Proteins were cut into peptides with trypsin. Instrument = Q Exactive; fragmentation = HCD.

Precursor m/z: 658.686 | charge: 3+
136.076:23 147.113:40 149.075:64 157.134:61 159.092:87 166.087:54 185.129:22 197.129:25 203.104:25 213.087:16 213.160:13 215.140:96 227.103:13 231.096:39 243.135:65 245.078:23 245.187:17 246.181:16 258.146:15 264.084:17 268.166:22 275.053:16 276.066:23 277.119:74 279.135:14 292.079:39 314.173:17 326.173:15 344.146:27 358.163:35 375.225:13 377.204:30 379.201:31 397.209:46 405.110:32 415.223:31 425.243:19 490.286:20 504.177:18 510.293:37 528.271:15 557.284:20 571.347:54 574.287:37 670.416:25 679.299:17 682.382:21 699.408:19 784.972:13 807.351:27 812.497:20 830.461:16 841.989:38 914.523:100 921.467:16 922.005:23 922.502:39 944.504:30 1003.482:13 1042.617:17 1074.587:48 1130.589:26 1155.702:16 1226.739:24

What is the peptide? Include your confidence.
1) MC(+57.02)DEVIALKPDLVITEK: 99%

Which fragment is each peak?
147.113	y(1)+
258.146	y(2)-H2O+
264.084	a(2)+
292.079	b(2)+
326.173	int PDL
344.146	int DEV
377.204	y(3)+
405.110	int C(+57.02)DE
425.243	int PDLV
490.286	y(4)+
504.177	int C(+57.02)DEV
571.347	y(5)-H2O+
670.416	y(12)++
841.989	y(15)++
914.523	y(8)+
922.005	y(16)++
922.502	y(16)++ isotope
1042.617	y(9)+
1155.702	y(10)+
1226.739	y(11)+
Probable second peptide in the scan: LEDFIQPVLDK (2+, m/z 658.86): b(2)+ 243.135, b(3)+ 358.163, y(3)+ 375.225, y(6)+ 699.408, y(9)+ 1074.587